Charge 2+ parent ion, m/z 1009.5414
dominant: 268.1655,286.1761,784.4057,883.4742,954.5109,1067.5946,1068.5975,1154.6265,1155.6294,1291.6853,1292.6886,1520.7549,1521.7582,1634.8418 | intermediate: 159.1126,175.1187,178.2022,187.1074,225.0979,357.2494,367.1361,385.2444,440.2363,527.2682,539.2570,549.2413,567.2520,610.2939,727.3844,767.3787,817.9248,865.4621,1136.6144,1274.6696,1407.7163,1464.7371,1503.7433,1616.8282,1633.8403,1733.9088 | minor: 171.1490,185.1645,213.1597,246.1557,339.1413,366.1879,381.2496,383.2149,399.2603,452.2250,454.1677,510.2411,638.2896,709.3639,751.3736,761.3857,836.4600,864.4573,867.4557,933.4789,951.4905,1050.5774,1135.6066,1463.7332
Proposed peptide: VSVVLGGDHSLAVGSISGHAR (99%)
Molecular formula: C86H144N28O28 | Mass error: -1.1 ppm | Backbone bonds with an ion: 15 of 20 | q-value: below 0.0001 | Order not shown by the fragments: V1-S2, G7-H9, G14-I16
Assigned peaks:
159.1126  a2
175.1187  y1
185.1645  int. VL-CO
187.1074  b2
213.1597  int. VL
225.0979  int. HS
246.1557  y2
268.1655  b3-H2O
286.1761  b3
357.2494  a4
366.1879  y3-NH3
367.1361  int. GGDH
383.2149  y3
385.2444  b4
399.2603  int. SVVL
440.2363  y4
510.2411  y5-NH3
527.2682  y5
767.3787  y8-NH3
784.4057  y8
836.4600  a9
864.4573  b9
865.4621  y9-H2O
883.4742  y9
933.4789  b10-H2O
951.4905  b10
954.5109  y10
1050.5774  y11-NH3
1067.5946  y11
1068.5975  y11 isotope
1135.6066  b12
1136.6144  y12-H2O
1154.6265  y12
1155.6294  y12 isotope
1274.6696  y13-NH3
1463.7332  y15
1520.7549  y16
1633.8403  y17

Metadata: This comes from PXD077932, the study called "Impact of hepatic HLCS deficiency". Sample source (organism): Mus musculus. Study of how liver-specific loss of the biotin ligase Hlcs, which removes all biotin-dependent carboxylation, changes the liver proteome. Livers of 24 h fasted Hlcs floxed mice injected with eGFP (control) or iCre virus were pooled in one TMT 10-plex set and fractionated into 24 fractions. Sample details: run type: fraction series; material: liver; genotype: Hlcs floxed; time: 24 h fasted; tmt mix: eGFP-injected control and iCre-injected Hlcs liver knockout; fraction: 16. The sample was digested using trypsin. Data were collected with HCD fragmentation on Orbitrap Fusion Lumos.